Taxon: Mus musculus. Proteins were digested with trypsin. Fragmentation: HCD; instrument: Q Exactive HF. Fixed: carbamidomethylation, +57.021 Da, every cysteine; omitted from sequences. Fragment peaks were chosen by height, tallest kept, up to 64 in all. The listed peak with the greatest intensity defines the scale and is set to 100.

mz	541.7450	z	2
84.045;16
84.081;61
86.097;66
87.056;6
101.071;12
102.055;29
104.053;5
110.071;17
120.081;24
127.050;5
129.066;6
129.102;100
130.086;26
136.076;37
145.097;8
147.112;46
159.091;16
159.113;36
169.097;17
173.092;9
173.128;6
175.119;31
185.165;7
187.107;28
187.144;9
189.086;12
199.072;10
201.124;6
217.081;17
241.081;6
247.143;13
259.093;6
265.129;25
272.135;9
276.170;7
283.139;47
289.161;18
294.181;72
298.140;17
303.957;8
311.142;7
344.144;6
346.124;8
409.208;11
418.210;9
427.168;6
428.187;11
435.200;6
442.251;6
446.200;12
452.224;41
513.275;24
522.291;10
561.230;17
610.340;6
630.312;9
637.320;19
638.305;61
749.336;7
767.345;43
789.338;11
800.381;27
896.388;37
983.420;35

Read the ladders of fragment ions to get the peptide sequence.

The 2+ precursor at m/z 541.7450 corresponds to a neutral mass of 1081.475 Da.

y series, C-terminal residue first, counted from water plus a proton (19.018):
y1 175.119: +156.101 = R
y2 289.161: +114.042 = N
y3 452.224: +163.063 = Y
y4 638.305: +186.081 = W
y5 767.345: +129.040 = E
y6 896.388: +129.043 = E
y7 983.420: +87.032 = S
The whole peptide (MH+) lies 99.06 above the last y ion, matching V

Match: VSEEWYNR, calculated mass 1081.483 Da.

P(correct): 0.90
Matched peaks: 638.305 = y4; 767.345 = y5; 452.224 = y3; 136.076 = immonium Y; 896.388 = y6; 159.113 = a2; 983.420 = y7; 175.119 = y1; 102.055 = immonium E; 187.107 = b2; 289.161 = y2; 169.097 = b2-H2O; 298.140 = b3-H2O; 84.045 = immonium E-H2O; 159.091 = immonium W; 272.135 = y2-NH3; 346.124 = SEE internal; 749.336 = y5-H2O; 311.142 = y4-NH3 2+; 435.200 = y3-NH3; 87.056 = immonium N